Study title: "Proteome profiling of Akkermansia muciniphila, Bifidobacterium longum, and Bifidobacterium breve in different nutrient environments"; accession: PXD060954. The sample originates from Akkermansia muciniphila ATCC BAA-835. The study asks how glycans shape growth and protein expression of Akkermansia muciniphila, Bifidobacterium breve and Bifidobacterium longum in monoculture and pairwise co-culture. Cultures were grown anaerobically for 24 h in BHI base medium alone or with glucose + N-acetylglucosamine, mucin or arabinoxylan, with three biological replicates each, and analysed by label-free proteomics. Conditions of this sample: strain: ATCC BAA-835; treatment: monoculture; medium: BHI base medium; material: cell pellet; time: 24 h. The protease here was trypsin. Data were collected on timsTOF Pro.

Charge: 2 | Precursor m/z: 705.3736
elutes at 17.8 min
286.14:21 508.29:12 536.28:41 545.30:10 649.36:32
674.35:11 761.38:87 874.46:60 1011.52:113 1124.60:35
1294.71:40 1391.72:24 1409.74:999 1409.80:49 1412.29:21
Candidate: DGLIHISELAEGR
Chance of being right: 99%
Mods: none | Calculated monoisotopic mass: 1408.7310 Da | Precursor error: +1.1 ppm | Share of listed intensity explained: 94% | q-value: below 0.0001 | Source protein: Polyribonucleotide nucleotidyltransferase (pnp, B2UNA9) | Organism: Akkermansia muciniphila | Precursor neutral mass: 1408.733 Da
Identified fragments: 286.14: b3 | 508.29: a5 | 536.28: b5 | 545.30: y5 | 649.36: b6 | 674.35: y6 | 761.38: y7 | 874.46: y8 | 1011.52: y9 | 1124.60: y10 | 1294.71: y12 | 1409.74: precursor